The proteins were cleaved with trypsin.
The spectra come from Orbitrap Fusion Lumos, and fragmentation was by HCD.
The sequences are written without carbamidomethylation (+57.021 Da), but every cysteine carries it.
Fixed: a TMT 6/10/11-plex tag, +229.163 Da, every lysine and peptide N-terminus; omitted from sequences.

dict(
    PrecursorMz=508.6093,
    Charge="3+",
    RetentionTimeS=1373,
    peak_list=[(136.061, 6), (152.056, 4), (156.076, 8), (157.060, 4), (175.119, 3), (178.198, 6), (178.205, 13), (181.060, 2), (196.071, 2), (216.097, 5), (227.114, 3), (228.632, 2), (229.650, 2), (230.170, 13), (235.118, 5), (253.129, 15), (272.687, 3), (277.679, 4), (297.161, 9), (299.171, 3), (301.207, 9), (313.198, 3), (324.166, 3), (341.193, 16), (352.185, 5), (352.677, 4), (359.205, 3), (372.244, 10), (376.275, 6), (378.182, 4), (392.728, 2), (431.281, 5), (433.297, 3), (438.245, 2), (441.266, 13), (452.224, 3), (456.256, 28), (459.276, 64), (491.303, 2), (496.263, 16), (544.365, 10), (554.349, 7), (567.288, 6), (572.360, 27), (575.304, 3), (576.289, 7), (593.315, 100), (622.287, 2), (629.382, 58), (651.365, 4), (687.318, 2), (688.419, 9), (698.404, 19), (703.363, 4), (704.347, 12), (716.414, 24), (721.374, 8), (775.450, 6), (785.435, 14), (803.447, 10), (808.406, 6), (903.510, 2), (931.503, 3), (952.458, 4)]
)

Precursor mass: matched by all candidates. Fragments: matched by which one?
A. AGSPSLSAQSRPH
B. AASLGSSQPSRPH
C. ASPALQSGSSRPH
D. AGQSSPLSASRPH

B
Count the b and y ions that match: 4 for A, 16 for B, 4 for C and 4 for D.

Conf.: 99%
Matched peaks: 156.076 y1; 216.097 int SQ; 230.170 intact tag; 235.118 y2-H2O; 253.129 y2; 297.161 y5^2; 301.207 b1; 341.193 int PSR; 352.185 y6-H2O^2; 352.677 y6-NH3^2; 372.244 b2; 431.281 a3; 438.245 int PSRP; 441.266 b3-H2O; 459.276 b3; 496.263 y4; 544.365 a4; 554.349 b4-H2O; 572.360 b4; 575.304 y5-H2O; 576.289 y5-NH3; 593.315 y5; 629.382 b5; 688.419 a6; 698.404 b6-H2O; 703.363 y6-H2O; 704.347 y6-NH3; 716.414 b6; 721.374 y6; 775.450 a7; 785.435 b7-H2O; 803.447 b7; 808.406 y7; 903.510 a8; 931.503 b8; 952.458 y9